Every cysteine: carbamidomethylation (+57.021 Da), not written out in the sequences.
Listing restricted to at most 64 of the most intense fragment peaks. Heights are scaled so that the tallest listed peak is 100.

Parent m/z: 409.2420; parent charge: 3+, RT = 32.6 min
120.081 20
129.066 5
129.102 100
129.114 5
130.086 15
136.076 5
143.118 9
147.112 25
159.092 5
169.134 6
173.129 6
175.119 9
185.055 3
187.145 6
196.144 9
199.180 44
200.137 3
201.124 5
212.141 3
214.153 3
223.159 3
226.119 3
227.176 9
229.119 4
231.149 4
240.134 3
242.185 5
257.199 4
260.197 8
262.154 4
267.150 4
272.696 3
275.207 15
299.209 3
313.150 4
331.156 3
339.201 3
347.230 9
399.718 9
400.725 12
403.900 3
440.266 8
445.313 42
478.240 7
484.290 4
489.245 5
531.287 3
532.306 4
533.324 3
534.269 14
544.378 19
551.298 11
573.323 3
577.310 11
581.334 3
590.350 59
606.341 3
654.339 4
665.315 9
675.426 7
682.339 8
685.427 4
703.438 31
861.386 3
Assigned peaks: 147.11 -> y1+ +K, 275.21 -> y2+ +K, 445.31 -> y4+ +GL, 223.16 -> y4++, 544.38 -> y5+ +V, 272.70 -> y5++, 675.43 -> y6+ +M, 551.30 -> b4+, 682.34 -> b5+ +M, 129.10 -> y1-H2O+, 130.09 -> y1-NH3+, 257.20 -> y2-H2O+, 534.27 -> b4-NH3+, 267.15 -> b4-H2O++, 665.32 -> b5-NH3+, 654.34 -> a5+, 299.21 -> int(GLK), 120.08 -> Imm-F
Peptide: KFFQMVGLKK
How sure: very high
Also possible: none close
Calculated mass: 1224.7053 Da
Intensity explained: 46%
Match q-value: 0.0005
Observed mass: 1224.704 Da

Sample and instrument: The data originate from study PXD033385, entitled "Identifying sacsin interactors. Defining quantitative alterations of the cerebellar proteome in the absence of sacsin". Organisms in this study: Homo sapiens and Mus musculus. Experimental condition: strain: C57BL/6; material: cerebellum; genotype: Sacs knockout; extract: whole tissue lysate (8 M urea); method: Orbitrap Exploris 480. Proteins were subjected to digestion with trypsin. Precursors were fragmented using HCD.